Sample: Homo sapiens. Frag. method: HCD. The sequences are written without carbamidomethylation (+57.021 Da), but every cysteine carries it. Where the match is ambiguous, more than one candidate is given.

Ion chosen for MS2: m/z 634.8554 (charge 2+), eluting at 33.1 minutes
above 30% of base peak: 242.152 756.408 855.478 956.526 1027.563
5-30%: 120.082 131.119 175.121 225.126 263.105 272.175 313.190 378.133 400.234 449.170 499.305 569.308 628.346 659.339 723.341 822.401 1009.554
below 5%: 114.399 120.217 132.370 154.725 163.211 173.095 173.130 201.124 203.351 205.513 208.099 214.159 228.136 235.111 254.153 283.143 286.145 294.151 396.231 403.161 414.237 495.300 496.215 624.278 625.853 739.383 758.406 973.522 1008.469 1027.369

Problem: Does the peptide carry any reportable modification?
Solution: Nope.

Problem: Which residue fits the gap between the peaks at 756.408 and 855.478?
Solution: Between the peaks lies a gap of 99.070, matching valine (V), for which the residue mass is 99.068.

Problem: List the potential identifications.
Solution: LQATVQEVQPR [99%]

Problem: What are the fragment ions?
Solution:
* 173.095 = AT internal
* 173.130 = TV-CO internal
* 175.121 = y1
* 201.124 = TV internal
* 214.159 = a2
* 225.126 = b2-NH3
* 228.136 = VQ internal
* 242.152 = b2
* 272.175 = y2
* 313.190 = b3
* 396.231 = b4-H2O
* 400.234 = y3
* 414.237 = b4
* 495.300 = b5-H2O
* 499.305 = y4
* 569.308 = y10-H2O(2+)
* 625.853 = prec-H2O(2+)
* 628.346 = y5
* 739.383 = y6-NH3
* 756.408 = y6
* 855.478 = y7
* 956.526 = y8
* 1009.554 = y9-H2O
* 1027.563 = y9